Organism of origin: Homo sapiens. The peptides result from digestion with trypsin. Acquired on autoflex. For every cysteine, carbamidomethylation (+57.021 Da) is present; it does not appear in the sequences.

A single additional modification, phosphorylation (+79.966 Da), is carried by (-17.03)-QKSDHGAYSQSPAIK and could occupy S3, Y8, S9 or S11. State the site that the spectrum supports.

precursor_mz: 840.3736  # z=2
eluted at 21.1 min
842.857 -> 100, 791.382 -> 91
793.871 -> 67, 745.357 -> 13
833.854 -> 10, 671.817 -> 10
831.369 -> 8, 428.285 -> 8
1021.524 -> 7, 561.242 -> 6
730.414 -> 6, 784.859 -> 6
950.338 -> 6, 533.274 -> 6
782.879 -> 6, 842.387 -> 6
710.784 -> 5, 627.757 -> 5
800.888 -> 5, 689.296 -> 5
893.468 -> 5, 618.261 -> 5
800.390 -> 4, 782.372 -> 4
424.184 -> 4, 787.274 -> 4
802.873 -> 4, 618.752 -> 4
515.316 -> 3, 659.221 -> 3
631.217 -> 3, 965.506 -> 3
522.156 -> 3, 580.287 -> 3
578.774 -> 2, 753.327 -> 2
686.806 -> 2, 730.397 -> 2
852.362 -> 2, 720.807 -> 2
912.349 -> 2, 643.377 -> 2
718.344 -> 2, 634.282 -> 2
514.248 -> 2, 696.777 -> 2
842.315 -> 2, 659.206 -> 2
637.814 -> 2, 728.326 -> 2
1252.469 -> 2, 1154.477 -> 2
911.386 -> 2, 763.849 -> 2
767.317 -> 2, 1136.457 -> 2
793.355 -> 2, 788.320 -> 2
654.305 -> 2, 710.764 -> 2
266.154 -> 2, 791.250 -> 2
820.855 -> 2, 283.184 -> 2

(-17.03)-QKS(+79.97)DHGAYSQSPAIK, modified at S3. For b7 at 787.274, y8 at 893.468 and y10 at 1021.524, S3 gives a match and placement on Y8 gives none. S3, not S9, is consistent with y7 at 730.414, b8 at 950.338 and y10 at 1021.524. y7 at 730.414, b8 at 950.338 and y10 at 1021.524 can be matched with the modification on S3, but not with it on S11.

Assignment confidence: 99%
Assignments:
424.184  b4-H3PO4
428.285  y4
515.316  y5
522.156  b4
561.242  b5-H3PO4
618.261  b6-H3PO4
631.217  a5
643.377  y6
659.221  b5
671.817  y13-H3PO4++
689.296  b7-H3PO4
710.784  b13++
718.344  b14-H3PO4++
720.807  y13++
730.414  y7
767.317  b14++
784.859  y14++
787.274  b7
791.382  prec-H3PO4++
831.369  prec-H2O++
852.362  b8-H3PO4
893.468  y8
950.338  b8
1021.524  y10
1154.477  b11-H3PO4
1252.469  b11